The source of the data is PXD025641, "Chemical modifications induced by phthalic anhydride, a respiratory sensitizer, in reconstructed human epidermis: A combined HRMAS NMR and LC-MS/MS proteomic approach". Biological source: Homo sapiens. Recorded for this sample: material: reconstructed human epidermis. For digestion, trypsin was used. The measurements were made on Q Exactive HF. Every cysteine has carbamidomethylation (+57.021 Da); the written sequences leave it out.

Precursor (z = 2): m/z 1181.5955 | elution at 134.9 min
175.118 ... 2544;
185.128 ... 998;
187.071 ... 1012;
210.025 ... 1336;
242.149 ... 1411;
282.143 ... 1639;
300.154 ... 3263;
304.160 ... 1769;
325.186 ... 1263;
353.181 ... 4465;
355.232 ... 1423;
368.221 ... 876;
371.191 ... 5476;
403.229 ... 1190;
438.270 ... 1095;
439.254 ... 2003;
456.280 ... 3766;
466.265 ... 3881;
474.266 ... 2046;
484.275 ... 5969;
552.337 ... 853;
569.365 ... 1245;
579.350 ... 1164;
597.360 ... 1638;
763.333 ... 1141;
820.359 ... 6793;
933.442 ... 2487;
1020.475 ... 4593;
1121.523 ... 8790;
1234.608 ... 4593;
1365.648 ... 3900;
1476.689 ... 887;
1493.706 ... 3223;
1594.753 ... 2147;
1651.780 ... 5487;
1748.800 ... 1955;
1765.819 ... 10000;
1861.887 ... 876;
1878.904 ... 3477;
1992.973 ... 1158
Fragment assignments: 175.12 [y1 +R]; 304.16 [y2 +E]; 403.23 [y3 +V]; 474.27 [y4 +A]; 763.33 [y6 +CE]; 820.36 [y7 +G]; 933.44 [y8 +L]; 1020.48 [y9 +S]; 1121.52 [y10 +T]; 1234.61 [y11 +I]; 1365.65 [y12 +M]; 1493.71 [y13 +Q]; 1594.75 [y14 +T]; 1651.78 [y15 +G]; 1765.82 [y16 +N]; 1878.90 [y17 +I]; 187.07 [b2 +EG]; 300.15 [b3 +L]; 371.19 [b4 +A]; 484.28 [b5 +L]; 597.36 [b6 +I]; 1476.69 [y13-NH3]; 1748.80 [y16-NH3]; 1861.89 [y17-NH3]; 282.14 [b3-H2O]; 353.18 [b4-H2O]; 466.27 [b5-H2O]; 579.35 [b6-H2O]; 456.28 [a5]; 569.37 [a6]; 185.13 [internal-LA]; 242.15 [internal-GLA]; 355.23 [internal-GLAL]
Potential peptides:
#1 EGLALINGTQMITSLGCEAVER	99%
Modified residues: only the fixed ones; Protein's organism: Homo sapiens